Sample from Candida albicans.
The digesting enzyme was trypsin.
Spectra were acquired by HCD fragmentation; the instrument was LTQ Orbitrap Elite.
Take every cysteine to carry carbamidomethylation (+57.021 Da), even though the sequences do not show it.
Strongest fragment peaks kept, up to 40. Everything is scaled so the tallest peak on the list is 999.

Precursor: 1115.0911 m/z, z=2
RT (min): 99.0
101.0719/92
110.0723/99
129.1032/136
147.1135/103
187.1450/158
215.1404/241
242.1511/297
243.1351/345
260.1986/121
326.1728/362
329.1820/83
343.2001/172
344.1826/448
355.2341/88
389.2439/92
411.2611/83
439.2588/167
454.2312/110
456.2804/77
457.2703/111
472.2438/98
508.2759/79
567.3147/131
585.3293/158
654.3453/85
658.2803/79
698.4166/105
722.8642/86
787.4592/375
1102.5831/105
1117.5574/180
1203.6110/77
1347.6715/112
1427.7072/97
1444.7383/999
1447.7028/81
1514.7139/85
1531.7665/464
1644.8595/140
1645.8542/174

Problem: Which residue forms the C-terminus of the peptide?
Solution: Lysine, i.e. K.

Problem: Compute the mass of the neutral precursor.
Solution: (m/z − 1.00728) × 2 = 2228.168 Da.

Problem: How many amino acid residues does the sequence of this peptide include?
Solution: Its length is 21 residues.

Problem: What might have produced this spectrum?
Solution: LETIQLSPGSTSNNPSTLELK
Confidence in the match: 99%

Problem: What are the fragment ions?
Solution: 101.0719 = imm Q | 129.1032 = y1-H2O | 147.1135 = y1 | 215.1404 = a2 | 242.1511 = IQ internal | 243.1351 = b2 | 260.1986 = y2 | 326.1728 = b3-H2O | 329.1820 = QLS internal | 343.2001 = TIQ internal | 344.1826 = b3 | 355.2341 = IQL internal | 389.2439 = y3 | 439.2588 = b4-H2O | 457.2703 = b4 | 472.2438 = ETIQ internal | 567.3147 = b5-H2O | 585.3293 = b5 | 698.4166 = b6 | 722.8642 = y14++ | 787.4592 = y7 | 1102.5831 = y10 | 1203.6110 = y11 | 1347.6715 = y13 | 1427.7072 = y14-NH3 | 1444.7383 = y14 | 1514.7139 = y15-NH3 | 1531.7665 = y15 | 1644.8595 = y16 | 1645.8542 = y16 isotope

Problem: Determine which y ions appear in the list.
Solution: y1, y2, y3, y7, y10, y11, y13, y14, y15 and y16.

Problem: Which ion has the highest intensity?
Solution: The peak at m/z 1444.7383 is the ion y14, which here means the last 14 residues (PGSTSNNPSTLELK), charge 1+.

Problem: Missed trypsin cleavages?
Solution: None.